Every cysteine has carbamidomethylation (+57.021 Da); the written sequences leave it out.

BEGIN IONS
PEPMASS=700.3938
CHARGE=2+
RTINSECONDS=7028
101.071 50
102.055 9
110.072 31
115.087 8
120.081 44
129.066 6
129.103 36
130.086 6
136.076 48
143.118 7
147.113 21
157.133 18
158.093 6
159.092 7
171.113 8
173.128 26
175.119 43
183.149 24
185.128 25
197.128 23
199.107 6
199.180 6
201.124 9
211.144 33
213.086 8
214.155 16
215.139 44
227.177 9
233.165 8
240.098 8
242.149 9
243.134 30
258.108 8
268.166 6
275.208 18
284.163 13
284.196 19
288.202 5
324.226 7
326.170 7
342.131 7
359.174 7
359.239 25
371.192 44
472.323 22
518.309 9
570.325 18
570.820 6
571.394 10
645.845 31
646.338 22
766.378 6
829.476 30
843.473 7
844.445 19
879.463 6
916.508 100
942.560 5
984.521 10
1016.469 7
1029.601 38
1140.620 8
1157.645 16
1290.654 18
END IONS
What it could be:
* LEQLSEEVLAIR (confidence 99%)
Mods: none
Molecular formula: C61H106N16O21
Source protein: Ankyrin repeat domain-containing protein 35 (ANKRD35, Q8N283)
Protein positions: 937-948
Protein's organism: Homo sapiens
Measured neutral mass: 1398.773 Da
Stretches of unproven order: L1-E2
Assignments:
| m/z | ion |
|---|---|
| 101.071 | imm(Q) |
| 102.055 | imm(E) |
| 158.093 | y1-NH3 |
| 175.119 | y1 |
| 215.139 | a2 |
| 243.134 | b2 |
| 284.196 | internal VLA |
| 288.202 | y2 |
| 359.239 | y3 |
| 371.192 | b3 |
| 472.323 | y4 |
| 570.325 | y10-H2O²⁺ |
| 570.820 | y10-NH3²⁺ |
| 571.394 | y5 |
| 829.476 | y7 |
| 916.508 | y8 |
| 1029.601 | y9 |
| 1140.620 | y10-NH3 |
| 1157.645 | y10 |

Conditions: The origin of the sample is Homo sapiens. The sample: material: tumor tissue; clinical group: adamantinomatous craniopharyngioma. Protease for the digest: trypsin. The measurements used Q Exactive Plus as the mass spectrometer and HCD for fragmentation.